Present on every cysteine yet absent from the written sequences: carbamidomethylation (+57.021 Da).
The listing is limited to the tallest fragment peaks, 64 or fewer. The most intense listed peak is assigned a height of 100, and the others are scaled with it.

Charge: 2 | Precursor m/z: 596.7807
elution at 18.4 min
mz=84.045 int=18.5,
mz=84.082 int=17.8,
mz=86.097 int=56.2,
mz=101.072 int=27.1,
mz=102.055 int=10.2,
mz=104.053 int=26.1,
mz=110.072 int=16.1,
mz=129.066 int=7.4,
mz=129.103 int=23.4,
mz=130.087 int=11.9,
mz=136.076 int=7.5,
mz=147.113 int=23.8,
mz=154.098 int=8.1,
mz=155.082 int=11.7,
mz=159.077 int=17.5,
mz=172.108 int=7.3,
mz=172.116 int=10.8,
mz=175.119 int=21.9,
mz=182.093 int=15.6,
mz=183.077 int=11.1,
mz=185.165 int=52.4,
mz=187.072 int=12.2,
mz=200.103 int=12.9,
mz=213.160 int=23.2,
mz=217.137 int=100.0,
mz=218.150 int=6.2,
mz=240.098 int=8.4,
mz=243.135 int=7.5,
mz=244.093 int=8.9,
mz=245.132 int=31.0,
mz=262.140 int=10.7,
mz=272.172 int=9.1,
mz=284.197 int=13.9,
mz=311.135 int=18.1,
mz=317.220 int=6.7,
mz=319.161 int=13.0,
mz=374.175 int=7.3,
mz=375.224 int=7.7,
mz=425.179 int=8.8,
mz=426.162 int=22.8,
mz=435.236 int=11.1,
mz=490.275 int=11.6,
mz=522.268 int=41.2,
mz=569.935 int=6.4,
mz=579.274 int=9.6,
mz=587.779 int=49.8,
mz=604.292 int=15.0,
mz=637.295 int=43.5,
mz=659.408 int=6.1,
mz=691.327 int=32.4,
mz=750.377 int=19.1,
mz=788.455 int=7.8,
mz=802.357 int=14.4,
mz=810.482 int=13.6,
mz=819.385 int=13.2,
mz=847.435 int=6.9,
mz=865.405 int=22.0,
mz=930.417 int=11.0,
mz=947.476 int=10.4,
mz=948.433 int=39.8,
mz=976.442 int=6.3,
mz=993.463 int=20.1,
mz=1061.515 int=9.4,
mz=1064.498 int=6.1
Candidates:
1. MLEQSGGDLDK (very strong, 99%)
Elemental formula: C48H81N13O20S; Calculated monoisotopic mass: 1191.5442 Da; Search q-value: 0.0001; Protein's organism: Photorhabdus laumondii; Order not shown by the fragments: G6-D8
Peak assignments: 147.113 y1 +K; 262.140 y2 +D; 375.224 y3 +L; 604.292 y6 +GGD; 691.327 y7 +S; 819.385 y8 +Q; 948.433 y9 +E; 1061.515 y10 +L; 245.132 b2 +ML; 374.175 b3 +E; 129.103 y1-H2O; 130.087 y1-NH3; 802.357 y8-NH3; 930.417 y9-H2O; 217.137 a2; 587.779 precursor-H2O 2+; 243.135 internal-LE; 84.045 immonium E-H2O; 84.082 immonium K-NH3; 86.097 immonium L/I; 101.072 immonium Q; 102.055 immonium E; 104.053 immonium M
Likely interfering peptide: QAQDIDSPYR (2+, m/z 596.78): 175.119 y1; 200.103 b2; 435.236 y3; 522.268 y4; 637.295 y5; 750.377 y6; 865.405 y7; 993.463 y8; 1064.498 y9

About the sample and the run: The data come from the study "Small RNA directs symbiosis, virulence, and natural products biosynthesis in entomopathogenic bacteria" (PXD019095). Sample organism: Photorhabdus laumondii. The enzyme used for digestion was trypsin. These spectra were measured on Q Exactive.